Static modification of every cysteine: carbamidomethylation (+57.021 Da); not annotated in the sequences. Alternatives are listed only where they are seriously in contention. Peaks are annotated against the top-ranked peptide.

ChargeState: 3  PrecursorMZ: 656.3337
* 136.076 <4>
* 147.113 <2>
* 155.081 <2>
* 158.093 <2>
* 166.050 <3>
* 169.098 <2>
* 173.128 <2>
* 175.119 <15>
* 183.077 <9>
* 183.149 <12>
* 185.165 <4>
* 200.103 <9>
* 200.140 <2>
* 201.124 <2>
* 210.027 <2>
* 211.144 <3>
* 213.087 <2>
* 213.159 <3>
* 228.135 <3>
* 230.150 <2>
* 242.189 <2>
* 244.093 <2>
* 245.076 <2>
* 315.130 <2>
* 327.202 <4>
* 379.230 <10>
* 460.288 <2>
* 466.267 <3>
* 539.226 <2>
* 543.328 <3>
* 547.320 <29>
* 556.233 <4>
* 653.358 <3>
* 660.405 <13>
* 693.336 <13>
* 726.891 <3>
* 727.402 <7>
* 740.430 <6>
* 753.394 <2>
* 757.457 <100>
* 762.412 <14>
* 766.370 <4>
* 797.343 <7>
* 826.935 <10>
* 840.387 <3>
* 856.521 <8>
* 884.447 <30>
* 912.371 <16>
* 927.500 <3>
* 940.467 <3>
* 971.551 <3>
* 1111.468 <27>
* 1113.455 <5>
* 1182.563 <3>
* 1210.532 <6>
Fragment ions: 175.119 y1+; 460.288 y4+; 547.320 y5+; 660.405 y6+; 757.457 y7+; 379.230 y7++; 856.521 y8+; 653.358 y12++; 726.891 y13++; 762.412 y14++; 826.935 y15++; 884.447 y16++; 200.103 b2+; 315.130 b3+; 1111.468 b10+; 1210.532 b11+; 158.093 y1-NH3+; 740.430 y7-NH3+; 183.077 b2-NH3+; 173.128 internal-LS-CO; 183.149 internal-PL-CO; 201.124 internal-LS; 211.144 internal-PL; 244.093 internal-QD; 245.076 internal-DE
Match: AQDEAFALQDVPLSSVVR plus a sodium ion in place of a proton (+21.982 Da), site not determined
Certainty: highly likely
Source protein: Large ribosomal subunit protein uL11m (MRPL11, Q9Y3B7); Taxon: Homo sapiens

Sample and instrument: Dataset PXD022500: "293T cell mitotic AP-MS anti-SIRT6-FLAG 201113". The sample was obtained from Homo sapiens. The sample: strain: HEK293T; material: cells; treatment: paclitaxel (mitotic arrest); time: mitosis; medium: DMEM with 10% fetal bovine serum; extract: anti-FLAG immunoprecipitation, in-gel digest. Protease: trypsin. Spectra from Q Exactive HF, fragmentation method HCD.